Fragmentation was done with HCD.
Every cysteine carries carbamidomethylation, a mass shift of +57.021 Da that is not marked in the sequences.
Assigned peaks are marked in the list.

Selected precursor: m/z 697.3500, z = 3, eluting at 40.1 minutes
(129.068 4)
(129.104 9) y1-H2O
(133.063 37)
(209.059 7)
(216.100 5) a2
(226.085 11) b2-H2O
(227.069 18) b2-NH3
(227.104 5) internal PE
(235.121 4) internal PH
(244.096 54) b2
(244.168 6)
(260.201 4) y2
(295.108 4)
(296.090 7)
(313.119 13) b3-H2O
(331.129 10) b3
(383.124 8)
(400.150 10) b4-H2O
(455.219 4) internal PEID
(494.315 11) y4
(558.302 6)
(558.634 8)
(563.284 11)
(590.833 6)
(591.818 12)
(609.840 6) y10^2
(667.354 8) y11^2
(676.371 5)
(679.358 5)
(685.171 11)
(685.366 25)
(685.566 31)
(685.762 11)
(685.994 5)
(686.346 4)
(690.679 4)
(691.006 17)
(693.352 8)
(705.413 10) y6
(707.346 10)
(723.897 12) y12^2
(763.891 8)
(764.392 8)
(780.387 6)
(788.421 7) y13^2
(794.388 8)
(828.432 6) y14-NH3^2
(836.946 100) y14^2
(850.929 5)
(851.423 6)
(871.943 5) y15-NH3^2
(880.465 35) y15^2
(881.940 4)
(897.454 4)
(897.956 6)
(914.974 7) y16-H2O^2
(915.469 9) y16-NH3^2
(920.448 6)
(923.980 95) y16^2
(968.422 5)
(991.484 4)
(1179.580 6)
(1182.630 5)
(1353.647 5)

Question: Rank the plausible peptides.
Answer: DQSSPEIDEDRIPNPHLK [0.99]

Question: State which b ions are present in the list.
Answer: b2 and b3.

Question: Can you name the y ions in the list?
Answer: y2, y4, y6, y10, y11, y12, y13, y14, y15 and y16.

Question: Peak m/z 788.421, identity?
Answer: The signal at m/z 788.421 is annotated y13^2: the last 13 residues (EIDEDRIPNPHLK), charge 2+.